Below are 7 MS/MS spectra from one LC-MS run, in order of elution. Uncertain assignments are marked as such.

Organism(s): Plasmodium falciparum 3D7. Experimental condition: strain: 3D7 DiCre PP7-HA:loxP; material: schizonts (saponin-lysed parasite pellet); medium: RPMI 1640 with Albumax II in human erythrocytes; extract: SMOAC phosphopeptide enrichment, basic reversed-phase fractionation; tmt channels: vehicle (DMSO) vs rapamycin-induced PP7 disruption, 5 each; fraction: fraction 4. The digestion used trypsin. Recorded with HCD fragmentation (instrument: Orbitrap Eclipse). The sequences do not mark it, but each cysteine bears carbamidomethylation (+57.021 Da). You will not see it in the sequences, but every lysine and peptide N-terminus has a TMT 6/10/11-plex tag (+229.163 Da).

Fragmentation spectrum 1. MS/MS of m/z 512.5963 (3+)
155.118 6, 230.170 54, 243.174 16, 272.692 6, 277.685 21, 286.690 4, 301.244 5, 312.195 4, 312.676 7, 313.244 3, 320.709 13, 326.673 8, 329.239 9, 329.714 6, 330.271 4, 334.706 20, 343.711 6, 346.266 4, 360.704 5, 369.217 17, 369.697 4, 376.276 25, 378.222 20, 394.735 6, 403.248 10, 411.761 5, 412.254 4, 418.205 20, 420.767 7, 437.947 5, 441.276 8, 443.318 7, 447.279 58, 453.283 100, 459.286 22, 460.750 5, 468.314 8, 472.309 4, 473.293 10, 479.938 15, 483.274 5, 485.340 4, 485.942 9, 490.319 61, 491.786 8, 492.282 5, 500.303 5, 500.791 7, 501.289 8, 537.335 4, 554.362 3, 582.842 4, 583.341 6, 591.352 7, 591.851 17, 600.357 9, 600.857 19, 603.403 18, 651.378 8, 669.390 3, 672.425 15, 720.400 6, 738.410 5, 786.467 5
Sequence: VRS(ph)NS(ph)INK
ID confidence: confident
Mods: phosphorylation on S3 and phosphorylation on S5 | Calculated mass: 1534.7676 Da | Cleavages seen: 6 of 7 | Measured neutral mass: 1534.767 Da
Peak identities: 230.170 -> whole tag; 243.174 -> b2^2; 277.685 -> b3-H3PO4^2; 301.244 -> a1; 326.673 -> b3^2; 329.239 -> b1; 334.706 -> b4-H3PO4^2; 376.276 -> y1; 418.205 -> b5-H3PO4^2; 468.314 -> b2-NH3; 472.309 -> y2-H2O; 473.293 -> y2-NH3; 479.938 -> precursor-H3PO4^3; 485.340 -> b2; 490.319 -> y2; 554.362 -> b3-H3PO4; 603.403 -> y3; 672.425 -> y4-H3PO4; 786.467 -> y5-H3PO4

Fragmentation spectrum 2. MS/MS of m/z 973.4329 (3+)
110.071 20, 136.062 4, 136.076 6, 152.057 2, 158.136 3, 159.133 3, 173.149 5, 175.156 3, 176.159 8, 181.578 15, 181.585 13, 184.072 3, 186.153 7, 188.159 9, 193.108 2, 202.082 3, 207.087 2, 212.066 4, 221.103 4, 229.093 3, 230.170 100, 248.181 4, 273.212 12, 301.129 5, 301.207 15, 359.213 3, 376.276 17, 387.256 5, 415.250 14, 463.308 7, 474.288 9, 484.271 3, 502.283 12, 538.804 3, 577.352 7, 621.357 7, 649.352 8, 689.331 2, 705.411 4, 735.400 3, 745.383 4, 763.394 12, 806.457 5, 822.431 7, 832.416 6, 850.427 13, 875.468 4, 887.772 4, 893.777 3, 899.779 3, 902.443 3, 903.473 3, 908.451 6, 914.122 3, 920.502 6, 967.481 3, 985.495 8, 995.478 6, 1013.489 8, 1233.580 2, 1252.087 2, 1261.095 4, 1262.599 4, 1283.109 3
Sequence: ANSFNSYHT(ph)TS(ph)NERNTQNSK
ID confidence: leaning
Other possibilities: ANSFNSYHT(ph)T(ph)SNERNTQNSK - doubtful
Same sequence; the site is what is uncertain.
Measured neutral mass: 2917.277 Da
Peak identities (first sequence): 110.071 -> imm H; 136.076 -> imm Y; 184.072 -> NS-H2O internal; 202.082 -> NS internal; 230.170 -> whole tag; 273.212 -> a1; 301.129 -> YH internal; 301.207 -> b1; 376.276 -> y1; 387.256 -> a2; 415.250 -> b2; 463.308 -> y2; 474.288 -> a3; 484.271 -> b3-H2O; 502.283 -> b3; 538.804 -> y7^2; 577.352 -> y3; 621.357 -> a4; 649.352 -> b4; 705.411 -> y4; 735.400 -> a5; 745.383 -> b5-H2O; 763.394 -> b5; 806.457 -> y5; 822.431 -> a6; 832.416 -> b6-H2O; 850.427 -> b6; 903.473 -> y6-NH3; 920.502 -> y6; 985.495 -> a7; 995.478 -> b7-H2O; 1013.489 -> b7; 1233.580 -> b9-H3PO4

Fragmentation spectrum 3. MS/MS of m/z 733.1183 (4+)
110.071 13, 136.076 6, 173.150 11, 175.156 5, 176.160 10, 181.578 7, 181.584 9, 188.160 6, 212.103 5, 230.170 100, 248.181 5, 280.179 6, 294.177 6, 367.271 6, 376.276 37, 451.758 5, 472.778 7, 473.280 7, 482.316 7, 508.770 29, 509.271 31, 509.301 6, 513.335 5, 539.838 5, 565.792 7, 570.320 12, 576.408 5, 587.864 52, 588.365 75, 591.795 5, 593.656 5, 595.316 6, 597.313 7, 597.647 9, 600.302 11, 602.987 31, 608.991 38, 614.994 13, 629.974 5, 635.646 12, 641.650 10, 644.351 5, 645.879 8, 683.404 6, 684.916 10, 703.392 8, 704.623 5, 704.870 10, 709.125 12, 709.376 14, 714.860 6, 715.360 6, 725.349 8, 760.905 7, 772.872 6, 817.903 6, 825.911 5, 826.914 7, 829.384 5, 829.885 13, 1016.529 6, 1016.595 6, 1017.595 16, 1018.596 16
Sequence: RNSLSNDNS(ph)LDDDPNTEKK
ID confidence: fairly confident
Mods: phosphorylation on S9 | Calculated mass: 2928.4435 Da | Cleavages seen: 7 of 18 | Measured neutral mass: 2928.444 Da
Peak identities: 230.170 -> whole tag; 294.177 -> b3^2; 367.271 -> y2^2; 376.276 -> y1; 482.316 -> y4^2; 508.770 -> b7^2; 509.271 -> b7^2+i; 565.792 -> b8^2; 570.320 -> b3-NH3; 587.864 -> y6^2; 588.365 -> y6^2+i; 600.302 -> b9-H3PO4^2; 683.404 -> b4-NH3; 829.384 -> b13-H3PO4^2; 1016.529 -> b7

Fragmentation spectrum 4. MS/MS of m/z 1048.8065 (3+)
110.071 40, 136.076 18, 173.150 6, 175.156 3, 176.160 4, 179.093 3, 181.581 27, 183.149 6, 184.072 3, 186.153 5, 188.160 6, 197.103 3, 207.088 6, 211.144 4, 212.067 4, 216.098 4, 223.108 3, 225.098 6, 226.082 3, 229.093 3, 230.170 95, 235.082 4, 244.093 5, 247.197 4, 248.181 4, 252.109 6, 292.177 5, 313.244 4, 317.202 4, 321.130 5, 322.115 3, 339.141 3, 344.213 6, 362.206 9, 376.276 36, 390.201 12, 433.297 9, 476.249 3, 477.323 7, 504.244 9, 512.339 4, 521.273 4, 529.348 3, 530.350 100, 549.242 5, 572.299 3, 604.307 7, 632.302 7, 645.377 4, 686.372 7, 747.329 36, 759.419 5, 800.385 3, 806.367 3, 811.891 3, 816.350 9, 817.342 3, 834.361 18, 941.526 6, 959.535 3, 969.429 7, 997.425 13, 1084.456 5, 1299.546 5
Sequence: CNQDSYSTNEEPLS(ph)NHSINDPGK
ID confidence: tentative
Other possibilities: CNQDSYSTNEEPLSNHS(ph)INDPGK - doubtful
Same sequence; the site is what is uncertain.
Measured neutral mass: 3143.398 Da
Peak identities (first sequence): 110.071 -> imm H; 136.076 -> imm Y; 183.149 -> PL-CO internal; 197.103 -> HS-CO internal; 207.088 -> HS-H2O internal; 211.144 -> PL internal; 216.098 -> TN internal; 225.098 -> HS internal; 230.170 -> whole tag; 244.093 -> QD internal; 252.109 -> NH internal; 321.130 -> NHS-H2O internal; 339.141 -> NHS internal; 362.206 -> a1; 376.276 -> y1; 390.201 -> b1; 433.297 -> y2; 476.249 -> a2; 504.244 -> b2; 512.339 -> y3-H2O; 530.350 -> y3; 604.307 -> a3; 632.302 -> b3; 645.377 -> y4; 747.329 -> b4; 759.419 -> y5; 806.367 -> a5; 816.350 -> b5-H2O; 817.342 -> b5-NH3; 834.361 -> b5; 941.526 -> y7-H2O; 959.535 -> y7; 969.429 -> a6; 997.425 -> b6; 1084.456 -> b7; 1299.546 -> b9

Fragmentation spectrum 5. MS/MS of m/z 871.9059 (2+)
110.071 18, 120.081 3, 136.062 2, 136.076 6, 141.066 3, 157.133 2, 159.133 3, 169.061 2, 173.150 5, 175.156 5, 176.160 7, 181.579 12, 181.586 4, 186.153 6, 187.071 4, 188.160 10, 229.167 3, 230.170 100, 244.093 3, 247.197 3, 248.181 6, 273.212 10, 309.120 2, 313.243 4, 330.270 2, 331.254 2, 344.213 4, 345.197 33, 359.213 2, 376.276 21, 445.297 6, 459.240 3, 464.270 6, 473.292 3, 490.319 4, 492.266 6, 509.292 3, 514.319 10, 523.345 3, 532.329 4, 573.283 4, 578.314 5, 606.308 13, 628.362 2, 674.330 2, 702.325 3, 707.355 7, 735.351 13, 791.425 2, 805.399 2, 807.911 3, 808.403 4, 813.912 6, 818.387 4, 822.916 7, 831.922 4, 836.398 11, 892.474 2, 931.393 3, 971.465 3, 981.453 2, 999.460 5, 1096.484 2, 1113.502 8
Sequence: DFNETYNSS(ph)K
ID confidence: fairly confident
Other possibilities: DFNETYNS(ph)SK - doubtful
Same sequence; the site is what is uncertain.
Mods: phosphorylation on S9 | Calculated mass: 1741.7966 Da | Cleavages seen: 8 of 9 | Measured neutral mass: 1741.797 Da
Peak identities (first sequence): 120.081 -> imm F; 136.076 -> imm Y; 230.170 -> whole tag; 345.197 -> b1; 376.276 -> y1; 445.297 -> y2-H3PO4; 464.270 -> a2; 492.266 -> b2; 532.329 -> y3-H3PO4; 578.314 -> a3; 606.308 -> b3; 707.355 -> a4; 735.351 -> b4; 808.403 -> a5; 818.387 -> b5-H2O; 822.916 -> precursor-H3PO4^2; 836.398 -> b5; 971.465 -> a6; 981.453 -> b6-H2O; 999.460 -> b6; 1096.484 -> b7-NH3; 1113.502 -> b7

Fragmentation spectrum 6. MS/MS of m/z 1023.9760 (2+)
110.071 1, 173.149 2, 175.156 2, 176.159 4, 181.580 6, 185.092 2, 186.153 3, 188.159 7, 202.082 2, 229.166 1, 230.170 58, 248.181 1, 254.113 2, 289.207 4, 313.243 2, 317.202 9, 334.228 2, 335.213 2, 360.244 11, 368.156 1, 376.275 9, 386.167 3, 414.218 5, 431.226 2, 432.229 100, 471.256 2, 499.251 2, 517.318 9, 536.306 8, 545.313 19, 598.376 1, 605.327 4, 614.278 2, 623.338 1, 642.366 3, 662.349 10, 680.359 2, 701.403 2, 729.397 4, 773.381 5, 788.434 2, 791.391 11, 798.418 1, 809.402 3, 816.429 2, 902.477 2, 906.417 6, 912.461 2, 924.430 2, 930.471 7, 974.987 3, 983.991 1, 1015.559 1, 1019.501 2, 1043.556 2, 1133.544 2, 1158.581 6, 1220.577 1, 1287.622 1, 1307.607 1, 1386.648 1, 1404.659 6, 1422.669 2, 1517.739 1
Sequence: SDLPSSNIDEGS(ph)CK
ID confidence: confident
Mods: phosphorylation on S12 | Calculated mass: 2045.9382 Da | Cleavages seen: 12 of 13 | Measured neutral mass: 2045.937 Da
Peak identities: 185.092 -> PS internal; 202.082 -> SN internal; 230.170 -> whole tag; 289.207 -> a1; 317.202 -> b1; 376.275 -> y1; 386.167 -> PSSN internal; 414.218 -> b2-H2O; 432.229 -> b2; 499.251 -> PSSNI internal; 517.318 -> a3; 536.306 -> y2; 545.313 -> b3; 605.327 -> y3-H3PO4; 614.278 -> PSSNID internal; 642.366 -> b4; 662.349 -> y4-H3PO4; 701.403 -> a5; 729.397 -> b5; 788.434 -> a6; 791.391 -> y5-H3PO4; 798.418 -> b6-H2O; 816.429 -> b6; 902.477 -> a7; 906.417 -> y6-H3PO4; 912.461 -> b7-H2O; 930.471 -> b7; 974.987 -> precursor-H3PO4^2; 1015.559 -> a8; 1019.501 -> y7-H3PO4; 1043.556 -> b8; 1133.544 -> y8-H3PO4; 1158.581 -> b9; 1220.577 -> y9-H3PO4; 1287.622 -> b10; 1307.607 -> y10-H3PO4; 1404.659 -> y11-H3PO4; 1517.739 -> y12-H3PO4

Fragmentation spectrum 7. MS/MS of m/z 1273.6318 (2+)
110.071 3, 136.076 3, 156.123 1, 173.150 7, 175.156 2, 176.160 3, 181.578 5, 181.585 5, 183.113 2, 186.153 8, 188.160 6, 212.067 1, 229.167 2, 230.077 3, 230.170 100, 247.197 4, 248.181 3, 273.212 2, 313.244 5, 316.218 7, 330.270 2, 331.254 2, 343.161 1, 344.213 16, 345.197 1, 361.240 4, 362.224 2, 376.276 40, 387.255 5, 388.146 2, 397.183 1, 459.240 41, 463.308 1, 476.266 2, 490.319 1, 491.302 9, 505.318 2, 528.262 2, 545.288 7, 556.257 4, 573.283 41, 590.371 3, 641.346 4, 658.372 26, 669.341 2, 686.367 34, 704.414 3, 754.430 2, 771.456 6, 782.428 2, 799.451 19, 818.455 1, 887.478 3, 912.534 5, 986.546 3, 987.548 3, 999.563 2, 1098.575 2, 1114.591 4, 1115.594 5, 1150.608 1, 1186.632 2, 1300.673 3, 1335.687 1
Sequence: NDNLIISDANYVS(ph)NNVDK
ID confidence: fairly confident
Mods: phosphorylation on S13 | Calculated mass: 2545.2467 Da | Cleavages seen: 13 of 17 | Measured neutral mass: 2545.249 Da
Peak identities: 136.076 -> imm Y; 230.077 -> DN internal; 230.170 -> whole tag; 316.218 -> a1; 343.161 -> DNL internal; 344.213 -> b1; 376.276 -> y1; 388.146 -> SDAN internal; 459.240 -> b2; 491.302 -> y2; 545.288 -> a3; 556.257 -> b3-NH3; 573.283 -> b3; 590.371 -> y3; 658.372 -> a4; 669.341 -> b4-NH3; 686.367 -> b4; 704.414 -> y4; 771.456 -> a5; 782.428 -> b5-NH3; 799.451 -> b5; 818.455 -> y5; 887.478 -> y6-H3PO4; 912.534 -> b6; 986.546 -> y7-H3PO4; 987.548 -> y7-H3PO4+i; 999.563 -> b7; 1114.591 -> b8; 1115.594 -> b8+i